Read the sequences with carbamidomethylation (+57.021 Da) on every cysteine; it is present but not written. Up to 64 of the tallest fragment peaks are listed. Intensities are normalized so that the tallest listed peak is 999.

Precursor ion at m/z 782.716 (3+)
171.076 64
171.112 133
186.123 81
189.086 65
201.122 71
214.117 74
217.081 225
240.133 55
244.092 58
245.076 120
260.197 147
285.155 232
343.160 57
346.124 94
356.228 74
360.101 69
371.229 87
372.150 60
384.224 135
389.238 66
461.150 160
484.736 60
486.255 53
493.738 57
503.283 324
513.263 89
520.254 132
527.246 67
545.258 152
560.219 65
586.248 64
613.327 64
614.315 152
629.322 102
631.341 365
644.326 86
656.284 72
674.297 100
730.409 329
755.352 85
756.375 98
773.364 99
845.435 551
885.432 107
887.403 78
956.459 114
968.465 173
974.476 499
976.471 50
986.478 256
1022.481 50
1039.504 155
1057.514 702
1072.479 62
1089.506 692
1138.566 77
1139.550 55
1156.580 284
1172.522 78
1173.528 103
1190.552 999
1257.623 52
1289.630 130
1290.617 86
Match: GLNVEKDETAVTDEDVQNELK
Estimated confidence: firm
Molecular formula: C97H160N26O41
Protein's organism: Bacillus atrophaeus
Residues the ladder does not order: G1-L2, K6-E8, L20-K21
Labelled peaks:
| m/z | ion |
|---|---|
| 1190.552 | y10 |
| 1057.514 | b10 |
| 1089.506 | y9 |
| 845.435 | y7 |
| 974.476 | y8 |
| 631.341 | y5 |
| 730.409 | y6 |
| 503.283 | y4 |
| 1156.580 | b11 |
| 986.478 | b9 |
| 285.155 | b3 |
| 217.081 | TD internal |
| 968.465 | b9-H2O |
| 461.150 | TDED internal |
| 1039.504 | b10-H2O |
| 614.315 | y5-NH3 |
| 545.258 | y9++ |
| 260.197 | y2 |
| 384.224 | b4 |
| 171.112 | b2 |
| 520.254 | b10-H2O++ |
| 1289.630 | y11 |
| 245.076 | DE internal |
| 956.459 | y8-H2O |
| 885.432 | b8 |
| 1173.528 | y10-NH3 |
| 629.322 | b12++ |
| 346.124 | DET internal |
| 513.263 | b5 |
| 371.229 | y3-H2O |
| 186.123 | NV-CO internal |
| 1138.566 | b11-H2O |
| 214.117 | NV internal |
| 356.228 | a4 |
| 201.122 | VT internal |
| 360.101 | DED internal |
| 389.238 | y3 |
| 189.086 | TD-CO internal |
| 613.327 | y5-H2O |
| 1072.479 | y9-NH3 |
| 484.736 | b9-H2O++ |
| 372.150 | QNE internal |
| 244.092 | NE internal |
| 493.738 | b9++ |
| 343.160 | NVE internal |
| 1139.550 | b11-NH3 |
| 486.255 | y4-NH3 |
| 1257.623 | b12 |
| 1022.481 | y18-H2O++ |

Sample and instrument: Organism of origin: Bacillus atrophaeus ATCC 9372. Experimental condition: strain: ATCC 9372; material: spores; extract: SDS-PAGE single band, trypsin digest. Proteins were digested with trypsin. Spectrometer: Q Exactive HF.